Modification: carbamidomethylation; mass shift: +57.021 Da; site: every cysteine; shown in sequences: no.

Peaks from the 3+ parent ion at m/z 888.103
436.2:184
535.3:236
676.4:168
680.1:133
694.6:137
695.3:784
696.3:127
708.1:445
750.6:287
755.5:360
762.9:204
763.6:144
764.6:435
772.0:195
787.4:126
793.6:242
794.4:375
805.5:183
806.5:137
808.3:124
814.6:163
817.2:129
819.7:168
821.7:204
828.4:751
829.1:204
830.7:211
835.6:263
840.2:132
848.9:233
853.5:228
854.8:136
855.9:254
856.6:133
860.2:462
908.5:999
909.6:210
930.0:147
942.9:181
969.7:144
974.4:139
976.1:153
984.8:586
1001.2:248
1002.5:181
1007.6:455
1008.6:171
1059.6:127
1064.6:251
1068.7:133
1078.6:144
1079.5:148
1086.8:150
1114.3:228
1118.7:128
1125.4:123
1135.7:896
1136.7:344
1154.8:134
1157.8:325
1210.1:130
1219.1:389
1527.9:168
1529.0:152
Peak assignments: 436.2 y4 | 535.3 y5 | 695.3 y6 | 794.4 y7 | 908.5 y8 | 1007.6 y9 | 1078.6 y10 | 1135.7 y11 | 1068.7 b9 | 708.1 b12²⁺ | 1527.9 b13 | 764.6 b13²⁺ | 828.4 b15²⁺ | 984.8 b18²⁺ | 1064.6 b19²⁺ | 1114.3 b20²⁺ | 1157.8 b21²⁺ | 755.5 b13-H2O²⁺ | 696.3 y6 13C | 909.6 y8 13C | 1008.6 y9 13C | 1136.7 y11 13C | 1529.0 b13 13C
Peptide: LLEGEEQRLCEGIGAVNVCVSSSR
Certainty: secure
Lower-ranked matches: none
Calculated mass: 2661.2850 Da; Matched intensity: 54%; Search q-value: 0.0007; Measured neutral mass: 2661.287 Da; Order not fixed by the main ion series: L1-L9, C10-G12, S22-R24

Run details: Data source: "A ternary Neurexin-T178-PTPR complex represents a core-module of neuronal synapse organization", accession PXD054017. Species in the dataset: Mus musculus and Rattus norvegicus. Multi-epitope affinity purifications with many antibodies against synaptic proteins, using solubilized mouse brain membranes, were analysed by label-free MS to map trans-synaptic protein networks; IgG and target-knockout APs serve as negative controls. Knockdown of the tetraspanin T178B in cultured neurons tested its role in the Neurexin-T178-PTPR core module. Sample conditions: material: brain membrane fraction; treatment: affinity purification with anti-GRM4; method: Orbitrap Elite, CID top10. Digestion enzyme: trypsin. Fragmentation was carried out by CID. MS2 resolution: low (0.5 m/z tolerance).